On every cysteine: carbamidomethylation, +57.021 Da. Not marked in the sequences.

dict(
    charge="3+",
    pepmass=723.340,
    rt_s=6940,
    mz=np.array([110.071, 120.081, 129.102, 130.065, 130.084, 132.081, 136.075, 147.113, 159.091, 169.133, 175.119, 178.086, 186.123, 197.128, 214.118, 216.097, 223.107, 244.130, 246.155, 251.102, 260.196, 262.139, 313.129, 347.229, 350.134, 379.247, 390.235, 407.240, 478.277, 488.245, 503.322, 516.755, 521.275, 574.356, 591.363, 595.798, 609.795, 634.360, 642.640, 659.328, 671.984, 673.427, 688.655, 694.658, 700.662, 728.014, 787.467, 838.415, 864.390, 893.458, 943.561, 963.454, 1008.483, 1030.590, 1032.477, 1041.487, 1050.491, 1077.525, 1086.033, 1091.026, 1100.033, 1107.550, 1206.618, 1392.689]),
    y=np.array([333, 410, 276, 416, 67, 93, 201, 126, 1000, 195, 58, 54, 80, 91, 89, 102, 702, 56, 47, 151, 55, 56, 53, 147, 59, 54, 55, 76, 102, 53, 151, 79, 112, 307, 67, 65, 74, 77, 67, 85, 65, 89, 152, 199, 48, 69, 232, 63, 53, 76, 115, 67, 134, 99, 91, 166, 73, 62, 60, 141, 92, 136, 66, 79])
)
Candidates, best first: {"SYFSQYGEVVDCVIMKDK": "confident, 99%"}
Calculated monoisotopic mass: 2166.9966 Da
Matched intensity: 34%
Protein's organism: Mus musculus
Measured neutral mass: 2166.998 Da
Labelled peaks: immonium F at 120.081, y1-H2O at 129.102, y1-NH3 at 130.084, immonium Y at 136.075, y1 at 147.113, a2 at 223.107, y2-H2O at 244.130, b2 at 251.102, y2 at 262.139, int. YGE at 350.134, y3 at 390.235, y4 at 521.275, y5 at 634.360, y11-H2O++ at 659.328, y7 at 893.458, y8 at 1008.483, y17-NH3++ at 1032.477, y9 at 1107.550, y10 at 1206.618, y12 at 1392.689
Another precursor seems to contribute: LGVHALSCHGWVLGEHGDSSVPVWSGVNVAGVSLK, 5+, precursor 722.97. Ions: y2 at 260.196, y3 at 347.229, b4 at 407.240, b5 at 478.277, y5 at 503.322, y6 at 574.356, b6 at 591.363, y7 at 673.427, y8 at 787.467, y10 at 943.561, y11 at 1030.590

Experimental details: Taxon: Mus musculus. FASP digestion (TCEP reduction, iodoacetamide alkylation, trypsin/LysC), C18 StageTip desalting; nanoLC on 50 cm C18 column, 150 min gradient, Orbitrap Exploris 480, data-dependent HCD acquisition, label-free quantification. Protease used: trypsin. Instrument used: Orbitrap Exploris 480. Fragmentation used: HCD.